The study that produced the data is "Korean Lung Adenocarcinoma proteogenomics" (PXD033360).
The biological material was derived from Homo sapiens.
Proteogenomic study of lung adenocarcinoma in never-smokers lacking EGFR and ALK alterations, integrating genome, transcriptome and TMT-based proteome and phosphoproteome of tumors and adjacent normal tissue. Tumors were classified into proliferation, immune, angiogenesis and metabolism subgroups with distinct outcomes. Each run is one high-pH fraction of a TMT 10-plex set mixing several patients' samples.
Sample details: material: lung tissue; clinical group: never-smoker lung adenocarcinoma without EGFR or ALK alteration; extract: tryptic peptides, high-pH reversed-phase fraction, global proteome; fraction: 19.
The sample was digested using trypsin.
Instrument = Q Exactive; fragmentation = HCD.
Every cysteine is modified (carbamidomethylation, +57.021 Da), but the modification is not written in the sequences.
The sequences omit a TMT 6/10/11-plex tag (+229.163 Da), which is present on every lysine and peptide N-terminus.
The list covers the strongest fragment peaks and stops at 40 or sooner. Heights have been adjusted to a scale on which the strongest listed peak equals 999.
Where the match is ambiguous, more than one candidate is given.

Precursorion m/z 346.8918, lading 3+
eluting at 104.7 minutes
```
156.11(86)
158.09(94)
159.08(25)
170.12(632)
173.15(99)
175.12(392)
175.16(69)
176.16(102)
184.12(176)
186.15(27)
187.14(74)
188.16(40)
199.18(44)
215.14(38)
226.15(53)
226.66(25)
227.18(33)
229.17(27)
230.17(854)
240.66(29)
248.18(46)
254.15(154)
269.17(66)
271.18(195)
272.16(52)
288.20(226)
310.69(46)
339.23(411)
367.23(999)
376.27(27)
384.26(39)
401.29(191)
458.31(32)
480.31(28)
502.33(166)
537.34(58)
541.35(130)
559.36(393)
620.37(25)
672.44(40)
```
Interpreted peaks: 175.12 = y1 +R, 288.20 = y2 +L, 401.29 = y3 +L, 502.33 = y4 +T, 559.36 = y5 +G, 672.44 = y6 +L, 367.23 = b1 +H, 184.12 = b1²⁺, 480.31 = b2 +L, 240.66 = b2²⁺, 537.34 = b3 +G, 269.17 = b3²⁺, 158.09 = y1-NH3, 271.18 = y2-NH3, 384.26 = y3-NH3, 541.35 = y5-H2O, 620.37 = b4-H2O, 310.69 = b4-H2O²⁺, 339.23 = a1, 159.08 = internal-GT, 187.14 = internal-TL-CO, 199.18 = internal-LL-CO, 215.14 = internal-TL, 227.18 = internal-LL, 254.15 = internal-LGT-H2O, 272.16 = internal-LGT, 230.17 = tag ion
Call: HLGTLLR [99%]
Chemical formula: C44[13C]4H84N13[15N]O11
Calculated monoisotopic mass: 1037.6549 Da
Error: -1.2 ppm
Explained intensity: 80%
Bonds covered: 6 of 6
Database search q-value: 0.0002
Source protein: Chaperone Ric-8A (RIC8A, Q9NPQ8)
Location: 250-256